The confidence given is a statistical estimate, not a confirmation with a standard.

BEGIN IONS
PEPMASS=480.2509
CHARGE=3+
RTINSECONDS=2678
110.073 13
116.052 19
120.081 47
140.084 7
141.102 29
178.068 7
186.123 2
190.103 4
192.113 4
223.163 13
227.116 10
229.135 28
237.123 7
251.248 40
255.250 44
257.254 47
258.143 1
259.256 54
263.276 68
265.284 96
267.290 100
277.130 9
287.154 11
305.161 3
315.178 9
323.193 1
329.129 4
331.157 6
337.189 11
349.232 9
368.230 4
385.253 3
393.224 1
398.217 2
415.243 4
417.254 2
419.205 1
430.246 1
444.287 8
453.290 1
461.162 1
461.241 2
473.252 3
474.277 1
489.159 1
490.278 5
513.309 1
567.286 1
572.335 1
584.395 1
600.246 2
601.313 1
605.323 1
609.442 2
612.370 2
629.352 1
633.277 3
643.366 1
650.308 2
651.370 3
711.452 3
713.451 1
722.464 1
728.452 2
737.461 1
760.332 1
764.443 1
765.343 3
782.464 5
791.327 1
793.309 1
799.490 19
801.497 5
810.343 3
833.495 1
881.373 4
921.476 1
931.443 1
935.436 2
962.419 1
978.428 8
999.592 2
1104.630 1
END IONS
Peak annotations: 120.081: imm F | 978.428: y_8 | 490.278: y_4 | 881.373: y_7 | 473.252: y_4-NH3 | 633.277: y_5-NH3 | 810.343: y_6 | 305.161: y_2-NH3 | 650.308: y_5 | 393.224: y_3 | 793.309: y_6-NH3
Putative peptide: [TMTpro]-RPAC[Carbamidomethyl]C[Carbamidomethyl]PAFR (0.90)
PTMs: a TMTpro tag on the N-terminus, carbamidomethylation on C4 and carbamidomethylation on C5 | Elemental formula: C55[13C]7H100N18[15N]2O15S2 | Error: +1.0 ppm | Explained intensity: 10% | Bonds covered: 6 of 8 | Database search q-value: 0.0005 | Protein: Protein MTSS 1 isoform X8 (Mtss1, A0A9J7K083) | Organism: Cricetulus griseus

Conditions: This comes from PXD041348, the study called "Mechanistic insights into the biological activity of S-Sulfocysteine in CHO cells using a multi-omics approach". Sample from Cricetulus griseus. Sample details: run type: fraction series; strain: CHO-K1 GS; material: cells; extract: tryptic peptides, high pH reversed-phase fraction; fraction: fraction 4. The protease here was trypsin. The instrument used was timsTOF Pro.